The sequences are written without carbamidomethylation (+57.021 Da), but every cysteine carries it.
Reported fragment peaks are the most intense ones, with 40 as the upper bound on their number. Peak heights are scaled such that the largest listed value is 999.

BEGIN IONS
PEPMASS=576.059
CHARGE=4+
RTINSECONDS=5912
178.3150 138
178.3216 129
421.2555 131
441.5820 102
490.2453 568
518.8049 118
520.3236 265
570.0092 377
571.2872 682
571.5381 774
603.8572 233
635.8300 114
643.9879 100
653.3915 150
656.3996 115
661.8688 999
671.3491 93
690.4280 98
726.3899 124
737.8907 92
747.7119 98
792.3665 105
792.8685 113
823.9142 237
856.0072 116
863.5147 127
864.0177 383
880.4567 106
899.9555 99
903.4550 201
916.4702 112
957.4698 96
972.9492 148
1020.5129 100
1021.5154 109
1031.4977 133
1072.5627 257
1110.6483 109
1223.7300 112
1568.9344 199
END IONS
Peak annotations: 441.5820 [y(12)+++]; 490.2453 [b(9)++]; 656.3996 [z(5)+]; 661.8688 [y(12)++]; 726.3899 [y(13)++]; 737.8907 [c(14)++]; 823.9142 [c(16)++]; 880.4567 [c(17)++]; 1072.5627 [c(20)++]
Candidate peptides:
1. GHDVTLNLEPGRPADGLVVWR | fairly high
Chemical formula: C102H161N31O30; Calculated monoisotopic mass: 2300.2026 Da; Backbone bonds with an ion: 6 of 20; Precursor neutral mass: 2300.207 Da

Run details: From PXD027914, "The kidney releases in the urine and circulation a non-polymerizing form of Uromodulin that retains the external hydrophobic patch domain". Sample conditions: organism: Homo sapiens; method: Orbitrap Fusion Lumos, trypsin digest, EThcD. The protein sample was treated with trypsin for digestion. How were the ions fragmented? By EThcD.